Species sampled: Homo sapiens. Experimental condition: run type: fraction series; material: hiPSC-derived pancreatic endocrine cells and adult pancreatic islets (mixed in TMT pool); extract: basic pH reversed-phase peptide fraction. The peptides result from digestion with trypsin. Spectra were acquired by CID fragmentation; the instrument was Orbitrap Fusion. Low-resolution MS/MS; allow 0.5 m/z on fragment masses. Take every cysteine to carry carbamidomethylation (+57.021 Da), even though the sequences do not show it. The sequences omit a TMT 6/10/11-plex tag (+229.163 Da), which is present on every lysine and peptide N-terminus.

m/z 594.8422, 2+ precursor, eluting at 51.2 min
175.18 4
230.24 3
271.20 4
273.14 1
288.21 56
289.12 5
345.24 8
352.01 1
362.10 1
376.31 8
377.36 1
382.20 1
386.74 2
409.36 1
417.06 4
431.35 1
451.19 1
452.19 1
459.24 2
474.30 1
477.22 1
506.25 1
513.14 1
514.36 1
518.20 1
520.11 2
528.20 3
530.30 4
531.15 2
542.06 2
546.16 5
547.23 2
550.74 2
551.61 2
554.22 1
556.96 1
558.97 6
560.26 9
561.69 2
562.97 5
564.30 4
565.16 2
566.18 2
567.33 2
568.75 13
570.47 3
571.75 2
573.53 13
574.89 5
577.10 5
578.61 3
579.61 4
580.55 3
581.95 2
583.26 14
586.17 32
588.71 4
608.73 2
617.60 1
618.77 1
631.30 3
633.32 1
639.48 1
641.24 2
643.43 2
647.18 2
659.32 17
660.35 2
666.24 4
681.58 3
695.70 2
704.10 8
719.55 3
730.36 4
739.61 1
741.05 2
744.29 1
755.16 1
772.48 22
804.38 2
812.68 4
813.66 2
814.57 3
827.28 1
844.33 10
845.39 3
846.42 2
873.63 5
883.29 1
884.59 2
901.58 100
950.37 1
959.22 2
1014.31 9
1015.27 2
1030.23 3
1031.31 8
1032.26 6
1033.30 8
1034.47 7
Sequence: DNSILEIR, 99%
Mods: only the fixed ones; Molecular formula: C48[13C]4H90N13[15N]O17; Error: -1.2 ppm; Share of listed intensity explained: 54%; Measured neutral mass: 1187.670 Da; Order not shown by the fragments: none
Labelled peaks: 175.18 y1, 288.21 y2, 530.30 y4, 643.43 y5, 730.36 y6, 844.33 y7, 345.24 b1, 459.24 b2, 546.16 b3, 659.32 b4, 772.48 b5, 901.58 b6, 1014.31 b7, 271.20 y2-NH3, 528.20 b3-H2O, 884.59 b6-NH3, 586.17 p-H2O(2+), 531.15 y4 M+1, 547.23 b3 M+1, 660.35 b4 M+1, 845.39 y7 M+1, 1015.27 b7 M+1